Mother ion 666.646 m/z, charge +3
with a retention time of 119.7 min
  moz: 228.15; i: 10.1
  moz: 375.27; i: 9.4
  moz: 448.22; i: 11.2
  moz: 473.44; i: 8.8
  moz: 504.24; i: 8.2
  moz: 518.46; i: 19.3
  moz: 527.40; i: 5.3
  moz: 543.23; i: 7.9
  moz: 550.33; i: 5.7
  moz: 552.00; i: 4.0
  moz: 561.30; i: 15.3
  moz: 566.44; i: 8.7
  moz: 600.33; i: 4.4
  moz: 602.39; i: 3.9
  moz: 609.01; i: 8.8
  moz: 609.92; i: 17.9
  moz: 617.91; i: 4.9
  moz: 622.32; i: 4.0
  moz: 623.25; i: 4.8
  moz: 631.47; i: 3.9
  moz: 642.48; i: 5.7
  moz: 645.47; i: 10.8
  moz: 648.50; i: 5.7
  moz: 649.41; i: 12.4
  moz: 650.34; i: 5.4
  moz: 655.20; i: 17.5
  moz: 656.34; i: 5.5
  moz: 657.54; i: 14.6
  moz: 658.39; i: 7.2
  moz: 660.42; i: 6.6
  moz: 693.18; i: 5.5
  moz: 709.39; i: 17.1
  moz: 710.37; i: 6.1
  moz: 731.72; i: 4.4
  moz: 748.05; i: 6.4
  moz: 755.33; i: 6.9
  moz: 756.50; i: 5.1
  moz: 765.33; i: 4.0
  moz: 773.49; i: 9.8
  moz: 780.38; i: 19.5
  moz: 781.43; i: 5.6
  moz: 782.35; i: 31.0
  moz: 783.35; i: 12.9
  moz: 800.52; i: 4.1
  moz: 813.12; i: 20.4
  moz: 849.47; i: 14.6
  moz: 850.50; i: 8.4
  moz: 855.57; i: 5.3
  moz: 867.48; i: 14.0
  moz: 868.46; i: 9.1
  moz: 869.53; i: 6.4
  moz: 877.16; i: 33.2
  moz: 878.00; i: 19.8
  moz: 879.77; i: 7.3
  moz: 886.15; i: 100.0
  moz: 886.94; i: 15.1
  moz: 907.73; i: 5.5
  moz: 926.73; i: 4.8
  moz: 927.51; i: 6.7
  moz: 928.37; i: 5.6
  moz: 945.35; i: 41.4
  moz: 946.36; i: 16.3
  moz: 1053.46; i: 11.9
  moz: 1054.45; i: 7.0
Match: VQPVDGIASWYDYENNK
Conf.: almost certain, 99%
Formula: C90H128N22O30
Calculated mass: 1996.9167 Da
Matched intensity: 64%
Cleavages seen: 8 of 16
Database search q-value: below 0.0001
Stretches of unproven order: V1-Q2, P3-I7, D12-Y13, N15-K17
Marked peaks: b2 = 228.15, y3 = 375.27, y7++ = 473.44, y4 = 504.24, b10-H2O++ = 518.46, b10++ = 527.40, y8++ = 566.44, b11++ = 609.01, y9++ = 609.92, y10++ = 645.47, b12-H2O++ = 657.54, b7 = 709.39, b7 13C = 710.37, b13++ = 748.05, y6-NH3 = 765.33, b8 = 780.38, b8 13C = 781.43, y6 = 782.35, y6 13C = 783.35, b9-H2O = 849.47, b9-H2O 13C = 850.50, b9 = 867.48, b9 13C = 868.46, y15-H2O++ = 877.16, y15++ = 886.15, y7 = 945.35, y7 13C = 946.36, b10 = 1053.46, b10 13C = 1054.45

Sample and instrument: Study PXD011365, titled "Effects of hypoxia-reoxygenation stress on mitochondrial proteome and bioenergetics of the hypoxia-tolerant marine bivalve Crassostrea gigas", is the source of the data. This one is from Magallana gigas. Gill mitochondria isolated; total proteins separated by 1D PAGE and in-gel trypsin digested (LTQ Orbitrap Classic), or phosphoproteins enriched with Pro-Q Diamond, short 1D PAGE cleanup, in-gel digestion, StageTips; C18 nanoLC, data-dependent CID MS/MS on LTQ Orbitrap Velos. Sample details: material: gill mitochondria; extract: phosphoprotein-enriched mitochondrial proteins. The digest was prepared with trypsin. MS/MS fragmentation: CID. Fragment m/z values are accurate only to about 0.5.